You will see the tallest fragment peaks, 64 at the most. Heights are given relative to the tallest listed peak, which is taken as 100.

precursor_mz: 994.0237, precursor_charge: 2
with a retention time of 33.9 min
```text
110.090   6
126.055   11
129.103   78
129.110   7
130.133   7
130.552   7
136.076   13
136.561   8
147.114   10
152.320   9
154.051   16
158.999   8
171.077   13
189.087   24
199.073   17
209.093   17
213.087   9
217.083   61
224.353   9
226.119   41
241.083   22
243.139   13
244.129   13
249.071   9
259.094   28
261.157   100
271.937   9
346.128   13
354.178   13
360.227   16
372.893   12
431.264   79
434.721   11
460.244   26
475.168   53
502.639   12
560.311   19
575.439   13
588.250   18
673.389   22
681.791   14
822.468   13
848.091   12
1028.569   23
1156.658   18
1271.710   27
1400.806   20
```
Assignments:
  261.157 y2
  431.264 y4
  129.103 y1-H2O
  217.083 b2
  475.168 b4
  259.094 internal-EE
  1271.710 y11
  189.087 a2
  1028.569 y9
  241.083 internal-EE-H2O
  673.389 y6
  560.311 y5
  588.250 b5
  1156.658 y10
  199.073 b2-H2O
  360.227 y3
  244.129 y2-NH3
  346.128 b3
  147.114 y1
Interpretation: SEEELKDKNQLLEAVNK
Probability correct: 0.99
Chemical formula: C84H143N23O32
Calculated monoisotopic mass: 1986.0269 Da
Backbone bonds with an ion: 13 of 16
Protein's organism: Homo sapiens

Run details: The sample material stems from Homo sapiens. The digesting enzyme was trypsin. Note that fragmentation was by HCD.